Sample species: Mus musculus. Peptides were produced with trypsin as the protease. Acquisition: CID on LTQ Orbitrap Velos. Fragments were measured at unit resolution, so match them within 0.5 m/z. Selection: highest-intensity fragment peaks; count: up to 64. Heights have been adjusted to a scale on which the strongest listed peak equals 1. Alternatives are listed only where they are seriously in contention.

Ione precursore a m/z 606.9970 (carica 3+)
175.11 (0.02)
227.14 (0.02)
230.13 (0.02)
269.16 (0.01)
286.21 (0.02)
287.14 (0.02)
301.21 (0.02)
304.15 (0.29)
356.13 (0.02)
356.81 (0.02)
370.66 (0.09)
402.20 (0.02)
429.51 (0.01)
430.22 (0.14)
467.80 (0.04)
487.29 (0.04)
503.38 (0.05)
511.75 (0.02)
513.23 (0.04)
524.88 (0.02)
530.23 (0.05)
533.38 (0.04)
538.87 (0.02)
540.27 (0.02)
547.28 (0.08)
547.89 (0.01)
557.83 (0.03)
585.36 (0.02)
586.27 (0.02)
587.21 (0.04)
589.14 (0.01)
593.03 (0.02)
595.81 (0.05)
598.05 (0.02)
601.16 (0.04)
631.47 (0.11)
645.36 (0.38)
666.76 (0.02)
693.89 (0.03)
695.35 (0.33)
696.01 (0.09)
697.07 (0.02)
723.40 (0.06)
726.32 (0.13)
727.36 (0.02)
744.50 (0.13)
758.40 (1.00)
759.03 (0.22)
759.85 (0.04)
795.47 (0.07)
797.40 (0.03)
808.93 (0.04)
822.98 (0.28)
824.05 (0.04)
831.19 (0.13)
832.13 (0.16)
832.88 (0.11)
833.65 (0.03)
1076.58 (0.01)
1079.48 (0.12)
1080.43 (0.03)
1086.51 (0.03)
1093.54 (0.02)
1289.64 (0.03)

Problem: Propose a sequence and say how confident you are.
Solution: [TMT6plex]-AEGPRPGGAAPVPEER
Assignment confidence: firm

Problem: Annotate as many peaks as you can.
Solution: 758.40 is b14++, 645.36 is b12++, 695.35 is y14++, 304.15 is y2, 822.98 is b15++, 430.22 is b2, 726.32 is y6, 1079.48 is y11, 370.66 is b5++, 547.28 is b10++, 723.40 is b5-NH3, 530.23 is y4, 595.81 is b11++, 513.23 is y4-NH3, 601.16 is precursor-H2O+++, 487.29 is b3, 1289.64 is b12, 693.89 is b13++, 1080.43 is y11 13C, 797.40 is y7, 402.20 is a2, 175.11 is y1, 1093.54 is b10, 287.14 is y2-NH3, 301.21 is b1, 727.36 is y6 13C

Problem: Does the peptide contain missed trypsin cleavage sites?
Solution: There are none.

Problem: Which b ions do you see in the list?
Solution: b1, b2, b3, b5, b10, b11, b12, b13, b14 and b15.

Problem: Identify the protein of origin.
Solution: RAB34, member RAS oncogene family (Rab34, A0A140LIX7), residues 146 to 161.